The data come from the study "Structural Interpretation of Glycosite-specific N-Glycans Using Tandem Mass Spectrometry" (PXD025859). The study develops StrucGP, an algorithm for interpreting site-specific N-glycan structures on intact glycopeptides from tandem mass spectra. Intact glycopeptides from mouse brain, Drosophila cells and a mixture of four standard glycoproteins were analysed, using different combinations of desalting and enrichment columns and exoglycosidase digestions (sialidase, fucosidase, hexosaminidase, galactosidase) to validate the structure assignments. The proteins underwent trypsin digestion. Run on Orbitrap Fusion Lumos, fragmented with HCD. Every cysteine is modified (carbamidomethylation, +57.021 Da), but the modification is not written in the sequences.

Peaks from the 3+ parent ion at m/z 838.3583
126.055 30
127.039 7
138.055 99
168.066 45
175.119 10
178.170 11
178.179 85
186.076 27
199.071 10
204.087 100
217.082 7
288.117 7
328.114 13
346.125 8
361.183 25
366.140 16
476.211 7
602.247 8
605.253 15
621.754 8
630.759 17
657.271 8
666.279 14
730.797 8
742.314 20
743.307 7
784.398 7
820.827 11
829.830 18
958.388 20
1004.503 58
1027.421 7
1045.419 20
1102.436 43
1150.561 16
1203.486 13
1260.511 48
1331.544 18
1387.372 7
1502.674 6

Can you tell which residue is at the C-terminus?
Arginine, written R.

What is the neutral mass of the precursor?
Taking the proton mass 1.00728 off the m/z and then multiplying by 3 gives 2512.053 Da.

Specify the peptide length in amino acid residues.
Peptide length = 23 residues.

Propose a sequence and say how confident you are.
HDLSLDRESEAGTGSSEHEDGER [fairly confident, 90%]

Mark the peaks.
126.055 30 ?
127.039 7 ?
138.055 99 ?
168.066 45 ?
175.119 10 y1
178.170 11 ?
178.179 85 ?
186.076 27 ?
199.071 10 ?
204.087 100 ?
217.082 7 ?
288.117 7 int. SEA
328.114 13 int. ESE-H2O
346.125 8 int. ESE
361.183 25 y3
366.140 16 ?
476.211 7 y4
602.247 8 y11++
605.253 15 y5
621.754 8 y12-H2O++
630.759 17 y12++
657.271 8 y13-H2O++
666.279 14 y13++
730.797 8 y14++
742.314 20 y6
743.307 7 ?
784.398 7 ?
820.827 11 ?
829.830 18 y16-H2O++
958.388 20 y8
1004.503 58 ?
1027.421 7 ?
1045.419 20 y9
1102.436 43 y10
1150.561 16 ?
1203.486 13 y11
1260.511 48 y12
1331.544 18 y13
1387.372 7 ?
1502.674 6 ?

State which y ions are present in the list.
y1, y3, y4, y5, y6, y8, y9, y10, y11, y12, y13 and y14.